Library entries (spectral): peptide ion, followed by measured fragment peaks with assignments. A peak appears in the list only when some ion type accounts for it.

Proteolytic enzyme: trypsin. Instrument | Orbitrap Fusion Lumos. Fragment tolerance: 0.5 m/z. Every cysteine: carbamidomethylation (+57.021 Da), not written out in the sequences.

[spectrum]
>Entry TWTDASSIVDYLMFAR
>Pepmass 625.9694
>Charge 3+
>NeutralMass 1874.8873
Ion m/z|Relative|Annotation
246.19|56|y2
260.18|68|a2
288.14|91|b2
393.26|205|y3
524.32|540|y4
557.33|96|b5-H2O
575.29|92|b5
608.27|101|y10++
637.33|403|y5
644.29|57|b6-H2O
731.31|177|b7-H2O
742.45|49|b13++
749.28|131|b7
800.48|420|y6
844.42|215|b8-H2O
862.48|87|b8
915.52|999|y7
1014.55|526|y8
1058.48|47|b10-H2O
1076.52|133|b10
1127.65|52|y9
P(correct): 99%

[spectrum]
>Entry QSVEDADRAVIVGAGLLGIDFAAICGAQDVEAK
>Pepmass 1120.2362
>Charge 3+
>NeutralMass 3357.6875
Ion m/z|Relative|Annotation
536.51|167|b10++
592.91|218|b11++
671.05|218|b13++
689.45|162|y6
697.59|173|b14-H2O++
706.59|198|b14++
735.13|581|b15++
760.39|168|y7
782.55|138|b16-H2O++
791.69|202|b16++
817.43|489|y8
876.61|150|b18++
960.47|174|y9-NH3
977.50|999|y9
1054.53|272|b10-NH3
1071.58|461|b10
1090.57|688|y10
1161.67|747|y11
1167.66|235|b11-NH3
1184.63|489|b11
1232.62|429|y12
1265.72|186|b12-H2O
1283.72|656|b12
1340.68|186|b13
1379.72|395|y13
1411.78|216|b14
1468.79|253|b15
1494.72|631|y14
1581.86|322|b16
1607.88|186|y15
1664.87|722|y16
1694.97|259|b17
1752.02|139|b18
1777.90|168|y17
P(correct): 99%

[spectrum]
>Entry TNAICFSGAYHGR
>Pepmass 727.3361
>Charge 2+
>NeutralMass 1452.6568
Ion m/z|Relative|Annotation
216.12|107|b2
232.10|31|y2
287.18|262|b3
369.16|43|y3
372.25|36|a4
400.39|37|b4
527.82|76|y9++
560.37|29|b5
584.26|37|y10++
603.36|33|y5
619.90|37|y11++
660.31|148|y6
747.37|264|y7
894.47|333|y8
1037.51|64|y9-NH3
1054.50|999|y9
1167.57|256|y10
1238.65|146|y11
P(correct): 99%

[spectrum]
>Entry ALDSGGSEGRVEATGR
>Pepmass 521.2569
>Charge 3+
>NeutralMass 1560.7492
Ion m/z|Relative|Annotation
185.13|34|b2
300.20|28|b3
423.33|28|y8++
531.44|20|y10++
560.05|64|y11++
588.40|172|y12++ or b7
632.04|379|y13++
680.59|107|y14-H2O++
689.57|999|y14++
745.71|33|y15++
P(correct): 99%

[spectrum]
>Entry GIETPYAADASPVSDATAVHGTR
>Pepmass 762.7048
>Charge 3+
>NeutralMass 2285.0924
Ion m/z|Relative|Annotation
171.13|91|b2
300.22|85|b3
401.29|88|b4
470.35|157|y4
508.02|76|y10++
569.42|106|y5
605.92|283|y12++
629.65|183|y19+++
640.46|132|y6
649.61|110|y13++
663.42|66|y20+++
685.11|74|y14++
741.51|199|y7
777.88|161|y16++
812.54|290|y8
895.19|104|y18++
927.65|208|y9
934.76|98|y19-H2O++
943.75|607|y19++
994.35|94|y20++
1014.58|438|y10
1058.63|83|y21++
1113.58|113|y11
1210.67|999|y12
1297.72|364|y13
1368.74|199|y14
1483.77|194|y15
1554.81|159|y16
1625.84|83|y17
P(correct): 99%